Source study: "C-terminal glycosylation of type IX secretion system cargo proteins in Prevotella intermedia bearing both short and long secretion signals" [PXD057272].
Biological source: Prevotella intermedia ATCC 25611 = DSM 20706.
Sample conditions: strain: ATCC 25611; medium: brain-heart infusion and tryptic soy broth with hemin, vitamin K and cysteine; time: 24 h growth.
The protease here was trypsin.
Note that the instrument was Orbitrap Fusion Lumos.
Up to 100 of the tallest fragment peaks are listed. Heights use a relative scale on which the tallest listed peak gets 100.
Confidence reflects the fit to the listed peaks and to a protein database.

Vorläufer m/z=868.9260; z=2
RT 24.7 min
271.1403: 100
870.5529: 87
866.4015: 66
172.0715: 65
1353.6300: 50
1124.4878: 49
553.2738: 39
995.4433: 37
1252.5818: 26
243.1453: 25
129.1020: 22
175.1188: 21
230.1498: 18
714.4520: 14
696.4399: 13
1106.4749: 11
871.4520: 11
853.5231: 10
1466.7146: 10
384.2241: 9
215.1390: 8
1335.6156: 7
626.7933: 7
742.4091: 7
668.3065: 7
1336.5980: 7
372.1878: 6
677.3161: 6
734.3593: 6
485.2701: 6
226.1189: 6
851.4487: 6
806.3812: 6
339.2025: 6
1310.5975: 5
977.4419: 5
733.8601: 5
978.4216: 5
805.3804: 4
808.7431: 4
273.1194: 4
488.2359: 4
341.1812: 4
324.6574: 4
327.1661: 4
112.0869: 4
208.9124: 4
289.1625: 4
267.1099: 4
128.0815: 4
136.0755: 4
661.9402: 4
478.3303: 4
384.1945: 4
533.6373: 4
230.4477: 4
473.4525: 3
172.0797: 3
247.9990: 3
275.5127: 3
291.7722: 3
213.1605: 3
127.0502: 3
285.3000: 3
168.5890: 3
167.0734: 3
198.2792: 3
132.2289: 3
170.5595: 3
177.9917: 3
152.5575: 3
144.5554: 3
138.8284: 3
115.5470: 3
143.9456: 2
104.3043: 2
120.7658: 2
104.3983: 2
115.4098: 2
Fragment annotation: 175.1188 = y1 +R, 289.1625 = y2 +N, 553.2738 = y4 +TY, 668.3065 = y5 +D, 866.4015 = y7 +PT, 995.4433 = y8 +E, 1124.4878 = y9 +E, 1252.5818 = y10 +K, 626.7933 = y10^2, 1353.6300 = y11 +T, 677.3161 = y11^2, 1466.7146 = y12 +I, 733.8601 = y12^2, 172.0715 = b2 +GN, 271.1403 = b3 +V, 384.2241 = b4 +I, 485.2701 = b5 +T, 742.4091 = b7 +KE, 871.4520 = b8 +E, 977.4419 = y8-H2O, 978.4216 = y8-NH3, 1106.4749 = y9-H2O, 1335.6156 = y11-H2O, 1336.5980 = y11-NH3, 243.1453 = a3, 213.1605 = int. VI, 215.1390 = int. IT, 230.1498 = int. TK, 488.2359 = int. TKEE, 112.0869 = immonium R-NH3, 136.0755 = immonium Y, 734.3593 = y12^2 M+1
Interpretation: GNVITKEEPTDTYNR
Est. probability: 99%
Calculated mass: 1735.8377 Da | Mass error: -0.1 ppm | Bond coverage: 11 of 14 | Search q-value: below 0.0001 | From protein: Uncharacterized protein (CUB97_09355, A0A2M8MBF3) | Measured neutral mass: 1735.837 Da | Order not fixed by the main ion series: G1-N2, P9-T10, T12-Y13